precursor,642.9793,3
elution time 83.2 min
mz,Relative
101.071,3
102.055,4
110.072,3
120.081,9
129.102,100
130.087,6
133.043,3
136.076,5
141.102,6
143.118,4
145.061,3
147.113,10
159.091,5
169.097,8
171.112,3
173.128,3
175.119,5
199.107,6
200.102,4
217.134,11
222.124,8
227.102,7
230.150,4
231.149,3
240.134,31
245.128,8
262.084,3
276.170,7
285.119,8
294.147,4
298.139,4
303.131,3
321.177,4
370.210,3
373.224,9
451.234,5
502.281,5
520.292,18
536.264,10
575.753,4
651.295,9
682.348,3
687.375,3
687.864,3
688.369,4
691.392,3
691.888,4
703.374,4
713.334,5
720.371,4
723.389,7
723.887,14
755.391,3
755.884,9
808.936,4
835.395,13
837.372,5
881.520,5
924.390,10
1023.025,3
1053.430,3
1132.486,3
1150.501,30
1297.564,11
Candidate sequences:
#1 EKPFKFPESWDSQSSK | 99%
Mods: none
Precursor error: +0.1 ppm
Cleavages seen: 9 of 15
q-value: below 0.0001
Matched peaks: 101.071 (immonium Q); 102.055 (a(1)); 120.081 (immonium F); 129.102 (y(1)-18); 130.087 (y(1)-17); 147.113 (y(1)); 159.091 (immonium W); 169.097 (b(3)-18^2); 230.150 (a(2)); 240.134 (b(2)-18); 285.119 (internal-SQS-18); 303.131 (internal-SQS); 321.177 (y(3)); 373.224 (internal-KPF); 520.292 (internal-PFKF); 536.264 (y(5)); 575.753 (y(10)^2); 651.295 (y(6)); 713.334 (y(12)^2); 835.395 (y(14)^2); 837.372 (y(7)); 1132.486 (y(10)-18); 1150.501 (y(10)); 1297.564 (y(11))

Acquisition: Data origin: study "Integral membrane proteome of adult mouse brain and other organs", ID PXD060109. Sample from Mus musculus. Protein digestion was performed with trypsin.